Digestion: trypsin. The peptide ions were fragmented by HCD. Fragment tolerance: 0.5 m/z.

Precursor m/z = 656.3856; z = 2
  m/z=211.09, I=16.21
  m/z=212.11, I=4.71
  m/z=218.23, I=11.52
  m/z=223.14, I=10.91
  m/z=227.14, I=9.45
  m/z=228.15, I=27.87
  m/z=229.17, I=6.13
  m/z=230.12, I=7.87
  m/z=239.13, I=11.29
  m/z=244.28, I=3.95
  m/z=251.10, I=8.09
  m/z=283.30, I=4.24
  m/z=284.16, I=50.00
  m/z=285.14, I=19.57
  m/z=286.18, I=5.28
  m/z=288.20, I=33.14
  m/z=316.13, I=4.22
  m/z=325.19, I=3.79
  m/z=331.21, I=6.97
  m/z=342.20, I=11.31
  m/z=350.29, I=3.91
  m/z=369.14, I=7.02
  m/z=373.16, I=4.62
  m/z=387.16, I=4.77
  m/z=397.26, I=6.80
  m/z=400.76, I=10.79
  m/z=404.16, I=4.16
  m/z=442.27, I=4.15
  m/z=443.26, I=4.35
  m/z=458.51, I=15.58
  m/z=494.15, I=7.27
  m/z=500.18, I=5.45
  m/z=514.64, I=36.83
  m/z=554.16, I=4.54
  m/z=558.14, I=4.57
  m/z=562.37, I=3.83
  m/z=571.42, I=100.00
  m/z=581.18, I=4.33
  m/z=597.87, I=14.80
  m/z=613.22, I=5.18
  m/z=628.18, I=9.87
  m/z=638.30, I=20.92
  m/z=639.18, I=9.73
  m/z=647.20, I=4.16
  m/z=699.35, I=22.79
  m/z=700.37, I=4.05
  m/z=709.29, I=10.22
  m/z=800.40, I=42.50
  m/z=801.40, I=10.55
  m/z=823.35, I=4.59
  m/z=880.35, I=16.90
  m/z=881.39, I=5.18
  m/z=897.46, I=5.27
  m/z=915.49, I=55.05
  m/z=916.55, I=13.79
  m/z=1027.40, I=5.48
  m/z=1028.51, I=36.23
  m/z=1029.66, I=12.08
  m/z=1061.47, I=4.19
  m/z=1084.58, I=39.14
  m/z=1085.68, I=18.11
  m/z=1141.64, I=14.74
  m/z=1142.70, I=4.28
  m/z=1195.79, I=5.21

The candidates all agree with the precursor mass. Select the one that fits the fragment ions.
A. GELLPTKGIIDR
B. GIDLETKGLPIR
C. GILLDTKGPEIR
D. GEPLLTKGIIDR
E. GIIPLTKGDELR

C, which is GILLDTKGPEIR.

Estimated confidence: firm
Peak identities:
- 284.16: b3
- 288.20: y2
- 350.29: y6^2+
- 397.26: b4
- 400.76: y7^2+
- 458.51: y8^2+
- 514.64: y9^2+
- 571.42: y5 or y10^2+
- 613.22: b6
- 628.18: y11^2+
- 699.35: y6
- 700.37: y6 iso1
- 800.40: y7
- 801.40: y7 iso1
- 897.46: y8-H2O
- 915.49: y8
- 916.55: y8 iso1
- 1028.51: y9
- 1029.66: y9 iso1
- 1141.64: y10
- 1142.70: y10 iso1